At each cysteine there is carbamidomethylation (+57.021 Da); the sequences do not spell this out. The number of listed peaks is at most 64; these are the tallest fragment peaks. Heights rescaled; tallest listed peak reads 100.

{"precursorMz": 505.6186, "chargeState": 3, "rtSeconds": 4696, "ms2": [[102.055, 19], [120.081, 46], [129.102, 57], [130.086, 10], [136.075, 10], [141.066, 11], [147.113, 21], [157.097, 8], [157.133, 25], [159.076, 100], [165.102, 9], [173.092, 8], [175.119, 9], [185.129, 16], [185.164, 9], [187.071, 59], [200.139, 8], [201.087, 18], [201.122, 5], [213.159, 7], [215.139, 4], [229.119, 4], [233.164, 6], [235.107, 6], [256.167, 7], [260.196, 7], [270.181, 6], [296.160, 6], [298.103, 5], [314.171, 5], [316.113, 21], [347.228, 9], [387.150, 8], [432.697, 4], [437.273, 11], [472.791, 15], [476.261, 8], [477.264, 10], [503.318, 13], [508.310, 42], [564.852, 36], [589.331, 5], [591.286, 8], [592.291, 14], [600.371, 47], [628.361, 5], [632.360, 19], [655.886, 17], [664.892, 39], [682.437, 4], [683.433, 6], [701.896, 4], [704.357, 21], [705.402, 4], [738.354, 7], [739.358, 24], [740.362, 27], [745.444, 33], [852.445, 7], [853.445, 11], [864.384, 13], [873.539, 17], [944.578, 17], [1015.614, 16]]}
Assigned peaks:
102.055 → imm(E)
129.102 → y1-H2O
130.086 → y1-NH3
147.113 → y1
157.133 → internal AL-CO
159.076 → a2
173.092 → internal AE-CO
185.129 → internal AL
187.071 → b2
200.139 → internal AK
201.087 → internal AE
201.122 → internal SL
215.139 → y4-NH3++
256.167 → internal ALA
260.196 → y2
296.160 → internal EAL-H2O
298.103 → b3-H2O
314.171 → internal EAL
316.113 → b3
347.228 → y3
387.150 → b4
437.273 → y8++
472.791 → y9++
503.318 → y5
508.310 → y10++
564.852 → y11++
600.371 → y12++
632.360 → y6
655.886 → y13-H2O++
664.892 → y13++
745.444 → y7
873.539 → y8
944.578 → y9
1015.614 → y10
Proposed peptides:
1. DAEALAAKLEGVSLK | firm
Elemental formula: C66H115N17O23 | Calculated monoisotopic mass: 1513.8352 Da | Share of listed intensity explained: 70% | Cleavages seen: 12 of 14 | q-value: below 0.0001 | Observed mass: 1513.834 Da | Order not shown by the fragments: D1-A2, G11-V12
Probably mixed in: GVIFDGFPR [z=2] - b2 157.097, y1 175.119, b3 270.181, y4 476.261, y5 591.286, y6 738.354

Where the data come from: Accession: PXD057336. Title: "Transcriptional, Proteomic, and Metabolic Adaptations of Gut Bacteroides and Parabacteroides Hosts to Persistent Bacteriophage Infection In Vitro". The peptides come from proteins digested with trypsin. Tandem mass spectra were obtained on Orbitrap Exploris 480 by means of HCD fragmentation.